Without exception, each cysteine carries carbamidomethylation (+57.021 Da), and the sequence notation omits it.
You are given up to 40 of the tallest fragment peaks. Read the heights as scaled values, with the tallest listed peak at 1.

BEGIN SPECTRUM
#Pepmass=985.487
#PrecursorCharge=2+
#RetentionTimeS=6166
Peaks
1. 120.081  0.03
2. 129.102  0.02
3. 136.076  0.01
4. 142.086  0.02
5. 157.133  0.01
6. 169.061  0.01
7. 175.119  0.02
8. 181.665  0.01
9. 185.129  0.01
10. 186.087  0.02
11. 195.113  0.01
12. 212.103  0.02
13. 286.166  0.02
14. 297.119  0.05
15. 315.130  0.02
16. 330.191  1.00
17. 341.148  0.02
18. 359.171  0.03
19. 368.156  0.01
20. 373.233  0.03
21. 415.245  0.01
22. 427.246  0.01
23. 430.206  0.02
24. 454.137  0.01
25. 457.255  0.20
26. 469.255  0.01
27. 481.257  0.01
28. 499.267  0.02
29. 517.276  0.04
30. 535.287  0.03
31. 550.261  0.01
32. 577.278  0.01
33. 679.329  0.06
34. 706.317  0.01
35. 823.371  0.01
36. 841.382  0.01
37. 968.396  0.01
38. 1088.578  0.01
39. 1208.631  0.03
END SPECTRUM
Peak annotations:
y9^2+ 499.267
y11 1208.631
b3 315.130
y1-18 129.102
b2-18 169.061
b3-18 297.119
b4-18 368.156
b9-18 841.382
immonium F 120.081
Call: EGQAFSAAPNFAFELTAAK, probability 60%

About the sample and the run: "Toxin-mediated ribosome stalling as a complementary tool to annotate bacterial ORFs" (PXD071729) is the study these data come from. Derived from Mycobacterium tuberculosis H37Rv. Proteins were cut into peptides with trypsin. Source instrument: Orbitrap Eclipse.